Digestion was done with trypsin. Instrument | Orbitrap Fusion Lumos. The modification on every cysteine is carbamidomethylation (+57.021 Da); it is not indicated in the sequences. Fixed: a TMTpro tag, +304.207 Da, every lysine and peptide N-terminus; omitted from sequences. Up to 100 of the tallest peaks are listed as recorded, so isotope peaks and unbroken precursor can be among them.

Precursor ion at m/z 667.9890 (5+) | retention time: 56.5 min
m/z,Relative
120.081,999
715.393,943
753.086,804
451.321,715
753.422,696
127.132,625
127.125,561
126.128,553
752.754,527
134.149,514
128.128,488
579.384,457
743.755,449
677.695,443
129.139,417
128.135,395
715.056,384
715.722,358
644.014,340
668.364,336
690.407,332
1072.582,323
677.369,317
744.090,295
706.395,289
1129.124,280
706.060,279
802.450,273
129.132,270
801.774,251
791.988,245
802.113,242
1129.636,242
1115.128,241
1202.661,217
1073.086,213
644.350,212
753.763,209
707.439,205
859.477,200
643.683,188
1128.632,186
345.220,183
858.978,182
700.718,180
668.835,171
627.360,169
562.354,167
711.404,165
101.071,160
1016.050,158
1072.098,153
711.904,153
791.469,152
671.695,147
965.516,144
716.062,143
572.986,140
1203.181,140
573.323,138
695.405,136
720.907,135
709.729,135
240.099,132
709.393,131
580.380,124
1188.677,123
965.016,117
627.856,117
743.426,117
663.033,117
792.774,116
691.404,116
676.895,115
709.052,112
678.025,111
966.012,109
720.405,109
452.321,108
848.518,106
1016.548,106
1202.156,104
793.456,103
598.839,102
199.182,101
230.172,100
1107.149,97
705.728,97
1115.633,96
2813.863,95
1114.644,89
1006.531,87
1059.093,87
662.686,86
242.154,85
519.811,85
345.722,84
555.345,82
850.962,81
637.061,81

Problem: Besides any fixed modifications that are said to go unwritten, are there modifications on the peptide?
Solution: No modification to report.

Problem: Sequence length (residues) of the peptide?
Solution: Length: 23 residues.

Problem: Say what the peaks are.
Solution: 451.321: y1, 579.384: y2, 707.439: y3, 858.978: b12 2+, 572.986: b12 3+, 965.016: b14 2+, 643.683: b14 3+, 677.369: b15 3+, 1072.098: b16 2+, 715.056: b16 3+, 1128.632: b17 2+, 752.754: b17 3+, 1202.156: b18 2+, 801.774: b18 3+, 562.354: y2-NH3, 690.407: y3-NH3, 1006.531: b15-H2O 2+, 101.071: Imm-Q, 120.081: Imm-F, 126.128: tag reporter, 127.125: tag reporter, 127.132: tag reporter, 128.128: tag reporter, 128.135: tag reporter, 129.132: tag reporter, 129.139: tag reporter, 134.149: tag reporter, 452.321: y1 isotope, 573.323: b12 3+ isotope, 644.014: b14 3+ isotope, 644.350: b14 3+ 2nd isotope, 715.393: b16 3+ isotope, 715.722: b16 3+ 2nd isotope, 716.062: b16 3+ 3rd isotope, 753.086: b17 3+ isotope, 753.422: b17 3+ 2nd isotope, 753.763: b17 3+ 3rd isotope, 802.113: b18 3+ isotope, 802.450: b18 3+ 2nd isotope, 859.477: b12 2+ isotope, 965.516: b14 2+ isotope, 966.012: b14 2+ 2nd isotope, 1129.124: b17 2+ isotope, 1202.661: b18 2+ isotope

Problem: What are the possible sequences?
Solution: RLPEVQGVFDRDPDTLLFLLQQK
Certainty: 99%

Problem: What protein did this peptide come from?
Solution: Nuclear receptor-binding factor 2 (Nrbf2, Q8VCQ3), residues 126 to 148.

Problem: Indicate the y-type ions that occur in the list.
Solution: y1, y2 and y3.